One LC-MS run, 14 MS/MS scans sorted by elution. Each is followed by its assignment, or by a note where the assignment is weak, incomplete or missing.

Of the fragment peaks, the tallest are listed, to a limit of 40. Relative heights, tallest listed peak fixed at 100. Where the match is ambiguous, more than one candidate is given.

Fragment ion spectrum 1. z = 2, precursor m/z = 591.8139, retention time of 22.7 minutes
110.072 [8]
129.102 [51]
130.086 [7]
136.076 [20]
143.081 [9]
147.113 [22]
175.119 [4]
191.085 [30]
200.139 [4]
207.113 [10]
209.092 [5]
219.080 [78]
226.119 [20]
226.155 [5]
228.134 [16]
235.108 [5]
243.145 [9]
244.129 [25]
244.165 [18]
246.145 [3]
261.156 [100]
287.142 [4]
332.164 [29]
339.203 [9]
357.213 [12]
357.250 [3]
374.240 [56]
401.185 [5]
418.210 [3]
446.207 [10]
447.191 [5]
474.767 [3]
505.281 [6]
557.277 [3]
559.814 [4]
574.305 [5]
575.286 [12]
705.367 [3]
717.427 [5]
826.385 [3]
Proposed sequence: YAS[Dehydrated]SANLHLPK (doubtful); alternatively YASS[Dehydrated]ANLHLPK (doubtful)
The doubt is over which residue is modified.
Peak annotations, assuming the first:
- y1, 147.113
- y2, 244.165
- y3, 357.250
- y9 2+, 474.767
- b2, 235.108
- b8, 826.385
- y1-H2O, 129.102
- y1-NH3, 130.086
- y2-H2O, 226.155
- a2, 207.113
- imm(H), 110.072
- imm(Y), 136.076

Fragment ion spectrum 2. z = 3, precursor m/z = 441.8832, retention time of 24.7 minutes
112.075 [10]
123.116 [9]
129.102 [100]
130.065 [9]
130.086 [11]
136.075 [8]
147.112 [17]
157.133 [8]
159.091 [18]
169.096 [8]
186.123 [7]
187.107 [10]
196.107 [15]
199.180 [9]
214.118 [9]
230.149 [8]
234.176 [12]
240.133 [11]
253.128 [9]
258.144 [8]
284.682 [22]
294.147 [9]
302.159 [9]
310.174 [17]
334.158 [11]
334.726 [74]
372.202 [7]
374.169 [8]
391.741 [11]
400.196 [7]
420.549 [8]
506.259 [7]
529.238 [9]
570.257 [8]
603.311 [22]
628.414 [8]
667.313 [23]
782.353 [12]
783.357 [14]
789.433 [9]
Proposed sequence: [Formyl]-GKWEKPFEM[Oxidation]K (leaning); alternatively GK[Formyl]WEKPFEM[Oxidation]K (doubtful)
The doubt is over which residue is modified.
Peak annotations, assuming the first:
- y1, 147.112
- y2, 294.147
- y4, 570.257
- y5, 667.313
- y5 2+, 334.158
- b2, 214.118
- b3, 400.196
- b4, 529.238
- y1-H2O, 129.102
- y1-NH3, 130.086
- y2-CH4SO, 230.149
- y4-CH4SO, 506.259
- y5-CH4SO, 603.311
- y5-CH4SO 2+, 302.159
- b2-H2O, 196.107
- a2, 186.123
- a3, 372.202
- precursor-CH4SO 3+, 420.549
- int. PFE, 374.169
- imm(W), 159.091

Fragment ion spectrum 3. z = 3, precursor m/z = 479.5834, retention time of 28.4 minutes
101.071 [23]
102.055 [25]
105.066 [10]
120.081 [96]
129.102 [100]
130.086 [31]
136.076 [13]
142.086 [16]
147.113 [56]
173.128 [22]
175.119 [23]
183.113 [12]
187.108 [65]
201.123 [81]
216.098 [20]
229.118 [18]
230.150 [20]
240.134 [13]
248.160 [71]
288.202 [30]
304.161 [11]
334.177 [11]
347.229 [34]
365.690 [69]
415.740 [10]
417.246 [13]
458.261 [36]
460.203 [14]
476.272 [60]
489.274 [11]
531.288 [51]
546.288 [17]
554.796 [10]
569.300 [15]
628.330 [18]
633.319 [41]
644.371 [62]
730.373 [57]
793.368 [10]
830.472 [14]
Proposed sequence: KDTDFK[Carboxymethyl]LNELR (leaning)
Peak annotations:
- y1, 175.119
- y2, 288.202
- y3, 417.246
- y4, 531.288
- y5, 644.371
- y6, 830.472
- y6 2+, 415.740
- y7 2+, 489.274
- b4, 460.203
- b6, 793.368
- imm(E), 102.055
- imm(F), 120.081

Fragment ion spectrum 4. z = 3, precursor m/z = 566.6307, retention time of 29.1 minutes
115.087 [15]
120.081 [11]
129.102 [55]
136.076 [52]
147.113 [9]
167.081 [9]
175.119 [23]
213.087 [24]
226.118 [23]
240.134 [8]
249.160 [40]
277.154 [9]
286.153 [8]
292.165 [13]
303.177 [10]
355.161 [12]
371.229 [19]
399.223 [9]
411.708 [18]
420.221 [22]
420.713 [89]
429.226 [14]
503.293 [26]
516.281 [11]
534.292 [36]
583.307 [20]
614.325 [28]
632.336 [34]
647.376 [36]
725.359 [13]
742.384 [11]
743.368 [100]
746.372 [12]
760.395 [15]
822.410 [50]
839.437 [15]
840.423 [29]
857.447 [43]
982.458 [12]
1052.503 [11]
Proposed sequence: none found

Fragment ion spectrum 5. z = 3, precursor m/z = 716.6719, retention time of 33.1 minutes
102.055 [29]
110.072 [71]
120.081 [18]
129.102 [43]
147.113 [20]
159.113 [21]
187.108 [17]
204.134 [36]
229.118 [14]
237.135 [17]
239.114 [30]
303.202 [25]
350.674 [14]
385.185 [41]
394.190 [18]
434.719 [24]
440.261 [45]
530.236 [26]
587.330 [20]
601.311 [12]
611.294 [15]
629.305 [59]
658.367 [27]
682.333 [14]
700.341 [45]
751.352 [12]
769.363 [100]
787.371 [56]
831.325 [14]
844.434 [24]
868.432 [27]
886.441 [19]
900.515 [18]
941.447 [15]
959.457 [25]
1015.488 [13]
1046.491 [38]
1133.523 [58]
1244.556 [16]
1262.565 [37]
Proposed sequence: HTFSGVASVESSS[Formyl]GEAFHVGK (fairly confident)
Explained intensity: 95% | Source protein: Alpha-2-HS-glycoprotein (AHSG, P12763) | Protein positions: 313-333 | Protein's organism: Bos taurus
Peak annotations:
- y1, 147.113
- y2, 204.134
- y3, 303.202
- y4, 440.261
- y5, 587.330
- y6, 658.367
- y8, 844.434
- y9, 959.457
- y10, 1046.491
- y11, 1133.523
- y12, 1262.565
- b2, 239.114
- b5, 530.236
- b6, 629.305
- b7, 700.341
- b7 2+, 350.674
- b8, 787.371
- b8 2+, 394.190
- b9, 886.441
- b10, 1015.488
- y1-H2O, 129.102
- y2-NH3, 187.108
- y9-H2O, 941.447
- y12-H2O, 1244.556
- y15-H2O 2+, 751.352
- b6-H2O, 611.294
- b7-H2O, 682.333
- b8-H2O, 769.363
- b8-H2O 2+, 385.185
- b9-H2O, 868.432
- b9-H2O 2+, 434.719
- a6, 601.311
- int. VE, 229.118
- int. HV, 237.135
- imm(E), 102.055
- imm(H), 110.072
- imm(F), 120.081

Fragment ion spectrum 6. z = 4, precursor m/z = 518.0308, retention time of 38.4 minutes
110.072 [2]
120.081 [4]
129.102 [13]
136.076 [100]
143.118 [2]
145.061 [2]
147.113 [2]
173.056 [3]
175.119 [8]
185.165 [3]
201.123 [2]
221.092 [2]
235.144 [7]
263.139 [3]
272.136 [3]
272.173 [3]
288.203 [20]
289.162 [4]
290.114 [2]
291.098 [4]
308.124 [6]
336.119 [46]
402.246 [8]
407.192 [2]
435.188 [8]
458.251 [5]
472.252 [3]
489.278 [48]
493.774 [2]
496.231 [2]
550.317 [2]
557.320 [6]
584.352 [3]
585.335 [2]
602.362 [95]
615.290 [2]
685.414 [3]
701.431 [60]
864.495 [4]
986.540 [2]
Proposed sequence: GYK[Formyl]HTLNQIDSVKVWPR (tentative); alternatively [Formyl]-GYKHTLNQIDSVKVWPR (doubtful); alternatively GYKHT[Formyl]LNQIDSVKVWPR (doubtful)
The doubt is over which residue is modified.
Peak annotations, assuming the first:
- y1, 175.119
- y2, 272.173
- y3, 458.251
- y4, 557.320
- y5, 685.414
- y8, 986.540
- y8 2+, 493.774
- y9 2+, 550.317
- b2, 221.092
- b5, 615.290
- b4-H2O, 496.231
- imm(H), 110.072
- imm(Y), 136.076

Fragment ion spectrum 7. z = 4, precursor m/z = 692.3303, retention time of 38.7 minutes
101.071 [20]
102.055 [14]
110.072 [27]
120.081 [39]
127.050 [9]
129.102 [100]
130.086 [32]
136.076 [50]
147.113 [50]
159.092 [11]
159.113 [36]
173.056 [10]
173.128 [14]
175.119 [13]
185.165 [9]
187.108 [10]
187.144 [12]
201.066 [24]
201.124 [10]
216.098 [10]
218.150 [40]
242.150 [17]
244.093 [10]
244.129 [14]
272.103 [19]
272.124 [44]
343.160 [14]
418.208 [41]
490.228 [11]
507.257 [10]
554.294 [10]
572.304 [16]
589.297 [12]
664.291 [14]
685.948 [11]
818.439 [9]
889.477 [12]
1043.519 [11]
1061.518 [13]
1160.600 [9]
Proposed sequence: GDVAFVKDQTVIQNTDGNNNEAW[Dioxidation]AK (tentative)
Peak annotations:
- y1, 147.113
- y2, 218.150
- y4, 507.257
- b2, 173.056
- b3, 272.124
- b4, 343.160
- b5, 490.228
- b6, 589.297
- b10, 1061.518
- b11, 1160.600
- y1-H2O, 129.102
- y1-NH3, 130.086
- y2-NH3, 201.124
- y3-H2O, 418.208
- b10-H2O, 1043.519
- a3, 244.129
- imm(Q), 101.071
- imm(E), 102.055
- imm(F), 120.081
- imm(W), 159.092

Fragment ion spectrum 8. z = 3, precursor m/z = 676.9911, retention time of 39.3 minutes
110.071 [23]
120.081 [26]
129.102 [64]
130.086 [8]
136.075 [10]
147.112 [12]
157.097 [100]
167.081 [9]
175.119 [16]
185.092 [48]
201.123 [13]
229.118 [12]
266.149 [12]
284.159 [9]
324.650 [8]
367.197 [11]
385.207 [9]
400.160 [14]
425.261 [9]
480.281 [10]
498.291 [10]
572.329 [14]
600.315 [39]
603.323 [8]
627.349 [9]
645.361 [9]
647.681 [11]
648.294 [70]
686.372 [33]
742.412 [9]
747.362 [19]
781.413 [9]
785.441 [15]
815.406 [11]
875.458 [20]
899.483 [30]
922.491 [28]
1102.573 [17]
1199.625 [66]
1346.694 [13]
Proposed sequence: DFHVD[Dehydrated]EQTTVKVPMMNR (doubtful); alternatively DFHVDEQT[Dehydrated]TVKVPMMNR (doubtful); alternatively DFHVDEQTT[Dehydrated]VKVPMMNR (doubtful); alternatively DFHVDE[Dehydrated]QTTVKVPMMNR (doubtful)
The doubt is over which residue is modified.
Peak annotations, assuming the first:
- y1, 175.119
- y5, 648.294
- y5 2+, 324.650
- y6, 747.362
- y7, 875.458
- y14 2+, 815.406
- b3, 400.160
- imm(H), 110.071
- imm(F), 120.081

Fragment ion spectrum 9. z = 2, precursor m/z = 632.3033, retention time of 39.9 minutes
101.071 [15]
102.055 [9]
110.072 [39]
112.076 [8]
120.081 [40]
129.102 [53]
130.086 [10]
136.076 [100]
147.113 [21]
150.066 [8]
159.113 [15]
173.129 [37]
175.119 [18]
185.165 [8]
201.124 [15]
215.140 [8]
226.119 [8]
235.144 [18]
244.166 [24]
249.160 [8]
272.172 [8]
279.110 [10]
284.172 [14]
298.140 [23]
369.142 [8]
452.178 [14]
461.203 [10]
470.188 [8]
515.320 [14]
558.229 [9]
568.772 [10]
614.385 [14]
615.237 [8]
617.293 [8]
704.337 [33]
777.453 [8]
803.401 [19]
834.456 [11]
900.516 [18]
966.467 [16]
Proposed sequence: SD[Dehydrated]LYVSDAFHK (tentative); alternatively S[Dehydrated]DLYVSDAFHK (doubtful)
The doubt is over which residue is modified.
Source protein: Antithrombin-III (SERPINC1, P41361) | Protein positions: 393-403 | Protein's organism: Bos taurus
Peak annotations, assuming the first:
- y1, 147.113
- y2, 284.172
- y6, 704.337
- y7, 803.401
- y8, 966.467
- b3, 298.140
- b4, 461.203
- y1-H2O, 129.102
- y1-NH3, 130.086
- imm(H), 110.072
- imm(F), 120.081
- imm(Y), 136.076

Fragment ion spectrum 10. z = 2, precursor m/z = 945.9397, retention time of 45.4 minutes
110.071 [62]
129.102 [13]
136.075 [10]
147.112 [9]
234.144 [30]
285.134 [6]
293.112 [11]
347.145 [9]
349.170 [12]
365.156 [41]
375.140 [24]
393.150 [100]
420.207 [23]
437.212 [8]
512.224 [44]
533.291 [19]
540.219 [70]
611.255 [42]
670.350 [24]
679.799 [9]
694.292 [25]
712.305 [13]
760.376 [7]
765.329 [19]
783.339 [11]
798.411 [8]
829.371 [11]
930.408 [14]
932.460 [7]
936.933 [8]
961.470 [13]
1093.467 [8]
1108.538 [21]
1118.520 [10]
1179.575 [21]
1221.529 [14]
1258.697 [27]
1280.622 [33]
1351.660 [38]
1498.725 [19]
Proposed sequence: AN[Ammonia-loss]SHFATAFYQHLADSK (leaning)
Peak annotations:
- y1, 147.112
- y2, 234.144
- y3, 349.170
- y4, 420.207
- y5, 533.291
- y6, 670.350
- y7, 798.411
- y8, 961.470
- y9, 1108.538
- y10, 1179.575
- y11, 1280.622
- y12, 1351.660
- y13, 1498.725
- b4, 393.150
- b5, 540.219
- b6, 611.255
- b7, 712.305
- b8, 783.339
- b9, 930.408
- b10, 1093.467
- b11, 1221.529
- b12 2+, 679.799
- b15 2+, 829.371
- y1-H2O, 129.102
- b4-H2O, 375.140
- b7-H2O, 694.292
- b8-H2O, 765.329
- a4, 365.156
- a5, 512.224
- precursor-H2O 2+, 936.933
- int. HF, 285.134
- int. HLAD, 437.212
- imm(H), 110.071
- imm(Y), 136.075

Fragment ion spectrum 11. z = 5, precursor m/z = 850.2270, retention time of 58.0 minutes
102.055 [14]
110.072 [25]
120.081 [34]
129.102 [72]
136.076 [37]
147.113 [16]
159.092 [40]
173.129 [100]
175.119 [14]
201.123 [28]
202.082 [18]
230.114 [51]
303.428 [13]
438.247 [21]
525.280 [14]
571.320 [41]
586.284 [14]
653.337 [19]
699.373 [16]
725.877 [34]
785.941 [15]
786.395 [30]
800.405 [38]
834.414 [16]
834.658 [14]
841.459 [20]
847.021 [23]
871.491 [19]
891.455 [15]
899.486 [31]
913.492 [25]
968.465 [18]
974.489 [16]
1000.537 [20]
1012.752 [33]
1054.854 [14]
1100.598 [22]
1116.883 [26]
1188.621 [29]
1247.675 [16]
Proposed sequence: TVGGKEDVIWELLNHAQEHFGKDKPDNFQLFQSPHGK at M+1 (tentative); alternatively TVGGKEDVIWELLNHAQEHFGKDKPDN[Deamidated]FQLFQSPHGK (doubtful); alternatively TVGGKEDVIWELLN[Deamidated]HAQEHFGKDKPDNFQLFQSPHGK (doubtful)
Peak annotations, assuming the first:
- y1, 147.113
- y4, 438.247
- y5, 525.280
- y6, 653.337
- y7, 800.405
- y8, 913.492
- y10, 1188.621
- b2, 201.123
- b8, 786.395
- b9, 899.486
- y1-H2O, 129.102
- a2, 173.129
- a9, 871.491
- imm(E), 102.055
- imm(H), 110.072
- imm(F), 120.081
- imm(W), 159.092

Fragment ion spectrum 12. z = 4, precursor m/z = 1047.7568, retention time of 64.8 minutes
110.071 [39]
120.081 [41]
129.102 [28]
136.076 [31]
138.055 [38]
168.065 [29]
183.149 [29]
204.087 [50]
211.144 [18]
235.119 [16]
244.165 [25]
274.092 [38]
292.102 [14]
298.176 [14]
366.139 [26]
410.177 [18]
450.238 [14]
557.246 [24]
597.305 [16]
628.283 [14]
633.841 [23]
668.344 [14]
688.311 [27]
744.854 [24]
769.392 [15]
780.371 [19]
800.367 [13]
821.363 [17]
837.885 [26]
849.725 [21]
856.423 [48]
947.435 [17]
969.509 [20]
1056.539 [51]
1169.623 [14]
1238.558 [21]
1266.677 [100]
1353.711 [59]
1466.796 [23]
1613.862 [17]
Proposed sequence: ANSHFATAFYQHLADSKNNN[Deamidated]DNIFLSPLSISTAFAMTK (doubtful); alternatively ANSHFATAFYQHLADSKN[Deamidated]NNDNIFLSPLSISTAFAMTK (doubtful); alternatively ANSHFATAFYQHLADSKNN[Deamidated]NDNIFLSPLSISTAFAMTK (doubtful); alternatively ANSHFATAFYQHLADSKNNNDN[Deamidated]IFLSPLSISTAFAMTK (doubtful)
The doubt is over which residue is modified.
Source protein: Antithrombin-III (SERPINC1, P41361) | Protein positions: 87-124 | Protein's organism: Bos taurus
Peak annotations, assuming the first:
- y4, 450.238
- y5, 597.305
- y6, 668.344
- y7, 769.392
- y8, 856.423
- y9, 969.509
- y10, 1056.539
- y11, 1169.623
- y12, 1266.677
- y12 2+, 633.841
- y13, 1353.711
- y14, 1466.796
- y15, 1613.862
- b4, 410.177
- b5, 557.246
- b6, 628.283
- b8, 800.367
- b9, 947.435
- b11, 1238.558
- b12 2+, 688.311
- b13 2+, 744.854
- b14 2+, 780.371
- b15 2+, 837.885
- b22 3+, 821.363
- y1-H2O, 129.102
- int. PL-CO, 183.149
- int. PL, 211.144
- int. LSP, 298.176
- imm(H), 110.071
- imm(F), 120.081
- imm(Y), 136.076

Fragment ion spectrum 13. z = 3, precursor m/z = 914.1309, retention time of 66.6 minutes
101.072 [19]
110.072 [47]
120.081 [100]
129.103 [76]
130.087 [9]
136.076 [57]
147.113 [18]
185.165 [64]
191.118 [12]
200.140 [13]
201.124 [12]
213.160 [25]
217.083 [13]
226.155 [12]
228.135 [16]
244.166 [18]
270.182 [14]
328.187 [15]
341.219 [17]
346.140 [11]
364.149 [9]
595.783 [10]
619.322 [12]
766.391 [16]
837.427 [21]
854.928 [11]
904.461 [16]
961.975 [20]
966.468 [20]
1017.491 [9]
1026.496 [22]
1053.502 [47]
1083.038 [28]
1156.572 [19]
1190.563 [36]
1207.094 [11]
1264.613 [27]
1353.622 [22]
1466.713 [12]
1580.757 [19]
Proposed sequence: LVDTFLEDVKNLYHSEAFSIN[Ammonia-loss]FR (leaning)
Peak annotations:
- y5, 619.322
- y6, 766.391
- y7, 837.427
- y8, 966.468
- y9, 1053.502
- y10, 1190.563
- y10 2+, 595.783
- y11, 1353.622
- y12, 1466.713
- y13, 1580.757
- y14 2+, 854.928
- y15 2+, 904.461
- y16 2+, 961.975
- y17 2+, 1026.496
- y18 2+, 1083.038
- y19 2+, 1156.572
- y20 2+, 1207.094
- y21 2+, 1264.613
- b2, 213.160
- b3, 328.187
- y17-H2O 2+, 1017.491
- a2, 185.165
- int. NL-CO, 200.140
- int. SI, 201.124
- int. DT, 217.083
- int. NL, 228.135
- int. DTF-H2O, 346.140
- int. DTF, 364.149
- imm(H), 110.072
- imm(F), 120.081
- imm(Y), 136.076

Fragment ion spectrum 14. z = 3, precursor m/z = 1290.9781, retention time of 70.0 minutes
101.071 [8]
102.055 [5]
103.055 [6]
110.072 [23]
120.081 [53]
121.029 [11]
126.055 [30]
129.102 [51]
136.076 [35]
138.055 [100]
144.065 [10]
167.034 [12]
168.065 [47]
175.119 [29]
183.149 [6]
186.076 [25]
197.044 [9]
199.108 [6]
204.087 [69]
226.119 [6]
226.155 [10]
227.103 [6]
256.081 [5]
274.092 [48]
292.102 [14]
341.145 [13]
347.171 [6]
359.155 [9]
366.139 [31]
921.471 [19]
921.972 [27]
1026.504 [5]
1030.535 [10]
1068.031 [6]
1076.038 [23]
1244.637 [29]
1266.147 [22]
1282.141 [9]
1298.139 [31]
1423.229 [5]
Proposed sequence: GTEAVGSTFLEAIPM[Oxidation]SLPPDVEFNRPFLC[Carbamidomethyl]ILYDR (doubtful)
Peak annotations:
- y1, 175.119
- y14 2+, 921.471
- y17 2+, 1076.038
- y21 2+, 1298.139
- b4, 359.155
- y21-CH4SO 2+, 1266.147
- b4-H2O, 341.145
- imm(E), 102.055
- imm(F), 120.081
- imm(Y), 136.076
- y14 2+ isotope, 921.972

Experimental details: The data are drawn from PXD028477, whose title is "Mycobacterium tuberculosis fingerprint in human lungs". Species in the dataset: Homo sapiens and Mycobacterium tuberculosis H37Rv. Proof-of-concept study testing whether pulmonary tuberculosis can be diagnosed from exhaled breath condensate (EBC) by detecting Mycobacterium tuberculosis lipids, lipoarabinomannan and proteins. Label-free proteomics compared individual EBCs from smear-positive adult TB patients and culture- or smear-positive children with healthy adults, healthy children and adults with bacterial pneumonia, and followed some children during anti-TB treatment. Recorded for this sample: material: exhaled breath condensate; extract: total protein, trypsin digest. The protease used was trypsin. Instrument = Q Exactive HF-X.